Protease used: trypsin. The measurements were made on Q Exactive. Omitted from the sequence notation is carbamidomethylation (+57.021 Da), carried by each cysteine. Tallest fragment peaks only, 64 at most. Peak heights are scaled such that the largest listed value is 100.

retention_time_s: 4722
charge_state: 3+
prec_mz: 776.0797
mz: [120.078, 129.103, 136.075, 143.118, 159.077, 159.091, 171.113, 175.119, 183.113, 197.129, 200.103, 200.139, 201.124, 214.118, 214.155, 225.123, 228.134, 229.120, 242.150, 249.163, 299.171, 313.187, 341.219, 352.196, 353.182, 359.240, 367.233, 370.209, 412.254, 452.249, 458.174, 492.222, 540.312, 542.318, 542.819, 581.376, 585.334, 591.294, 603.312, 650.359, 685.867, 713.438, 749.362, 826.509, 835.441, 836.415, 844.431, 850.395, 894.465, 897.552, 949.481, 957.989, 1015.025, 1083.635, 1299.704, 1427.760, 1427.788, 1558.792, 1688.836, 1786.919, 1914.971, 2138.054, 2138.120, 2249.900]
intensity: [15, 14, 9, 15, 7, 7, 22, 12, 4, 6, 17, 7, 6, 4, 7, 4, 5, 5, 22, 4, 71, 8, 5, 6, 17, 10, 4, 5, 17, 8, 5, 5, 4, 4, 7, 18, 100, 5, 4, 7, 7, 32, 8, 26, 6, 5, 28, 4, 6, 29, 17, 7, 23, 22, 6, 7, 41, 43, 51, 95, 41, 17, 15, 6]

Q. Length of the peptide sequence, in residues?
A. The peptide is 21 residues long.

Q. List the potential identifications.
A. VAQLQVEMGASEWALKPELAR, high

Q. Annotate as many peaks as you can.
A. 585.33 y5; 1786.92 y16; 299.17 b3; 1558.79 y14; 1914.97 y17; 713.44 y6; 897.55 y8; 844.43 y15^2+; 826.51 y7; 1083.64 y9; 242.15 int. QL; 171.11 b2; 412.25 b4; 949.48 y17-17^2+; 200.10 int. AQ; 2138.12 y19-18; 143.12 a2; 175.12 y1; 359.24 y3; 313.19 int. AQL; 159.09 Imm-W; 957.99 y17^2+; 214.16 int. QL-28; 650.36 y11^2+; 1427.76 y13; 159.08 int. AS; 685.87 y12^2+; 200.14 int. QV-28; 1299.70 y11; 201.12 int. VE-28; 229.12 int. VE; 341.22 int. LQV; 370.21 int. QLQ; 228.13 int. QV; 542.32 y9^2+; 540.31 b5

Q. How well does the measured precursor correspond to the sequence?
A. theoretical_mz=776.0790; error=+0.9 ppm.